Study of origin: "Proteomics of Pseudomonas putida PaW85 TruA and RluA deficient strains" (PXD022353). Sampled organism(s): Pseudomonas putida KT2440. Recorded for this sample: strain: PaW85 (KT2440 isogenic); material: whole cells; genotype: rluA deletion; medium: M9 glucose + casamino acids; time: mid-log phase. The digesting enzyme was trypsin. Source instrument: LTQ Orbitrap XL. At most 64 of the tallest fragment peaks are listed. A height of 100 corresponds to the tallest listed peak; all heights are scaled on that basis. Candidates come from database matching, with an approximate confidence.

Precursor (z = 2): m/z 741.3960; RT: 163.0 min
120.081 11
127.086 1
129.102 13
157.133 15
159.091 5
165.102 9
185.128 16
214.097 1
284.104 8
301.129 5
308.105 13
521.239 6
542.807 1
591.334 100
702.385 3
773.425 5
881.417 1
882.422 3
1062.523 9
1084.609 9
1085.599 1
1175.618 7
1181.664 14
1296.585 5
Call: WNPPTLAALQSQR, strong
Modifications: none | Chemical formula: C66H104N20O19 | Monoisotopic mass: 1480.7787 Da | Explained intensity: 69% | Taxon: Pseudomonas putida | Neutral mass: 1480.777 Da
Assignments:
157.133 internal LA-CO
159.091 imm W
185.128 internal LA
284.104 b(2)-NH3+
301.129 b(2)+
542.807 y(10)++
591.334 y(11)++
702.385 y(6)+
773.425 y(7)+
1084.609 y(10)+
1181.664 y(11)+